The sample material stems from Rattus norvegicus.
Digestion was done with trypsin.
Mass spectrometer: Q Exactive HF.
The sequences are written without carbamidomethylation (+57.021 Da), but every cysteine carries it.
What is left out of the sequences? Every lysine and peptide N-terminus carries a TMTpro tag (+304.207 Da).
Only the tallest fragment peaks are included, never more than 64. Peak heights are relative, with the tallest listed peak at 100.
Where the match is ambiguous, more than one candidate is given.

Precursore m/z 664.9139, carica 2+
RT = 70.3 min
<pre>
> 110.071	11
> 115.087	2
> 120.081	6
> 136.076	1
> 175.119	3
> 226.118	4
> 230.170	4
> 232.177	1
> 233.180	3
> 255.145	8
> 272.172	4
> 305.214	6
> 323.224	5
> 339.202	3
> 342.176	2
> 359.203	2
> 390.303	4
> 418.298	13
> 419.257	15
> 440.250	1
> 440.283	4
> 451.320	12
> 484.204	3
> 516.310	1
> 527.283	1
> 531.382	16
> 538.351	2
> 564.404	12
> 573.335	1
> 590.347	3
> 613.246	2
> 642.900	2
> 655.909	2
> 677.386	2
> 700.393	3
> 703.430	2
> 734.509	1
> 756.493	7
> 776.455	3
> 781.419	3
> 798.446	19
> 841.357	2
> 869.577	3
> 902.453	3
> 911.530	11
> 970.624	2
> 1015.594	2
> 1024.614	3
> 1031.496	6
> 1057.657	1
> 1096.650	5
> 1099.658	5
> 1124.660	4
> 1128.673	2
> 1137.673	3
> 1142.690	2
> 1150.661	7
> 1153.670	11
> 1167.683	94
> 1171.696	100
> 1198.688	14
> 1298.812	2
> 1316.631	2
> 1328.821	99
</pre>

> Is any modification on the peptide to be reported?
No reportable modification.

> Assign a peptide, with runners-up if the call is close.
LLPQLTSPR
Probability: 0.99

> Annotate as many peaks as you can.
  175.12 y1
  272.17 y2
  359.20 y3
  573.34 y5
  798.45 y7
  911.53 y8
  418.30 b1
  531.38 b2
  756.49 b4
  869.58 b5
  970.62 b6
  1057.66 b7
  255.15 y2-17
  342.18 y3-17
  781.42 y7-17
  1137.67 b8-17
  390.30 a1
  655.91 parent-18^2+
  1328.82 parent
  305.21 cleaved tag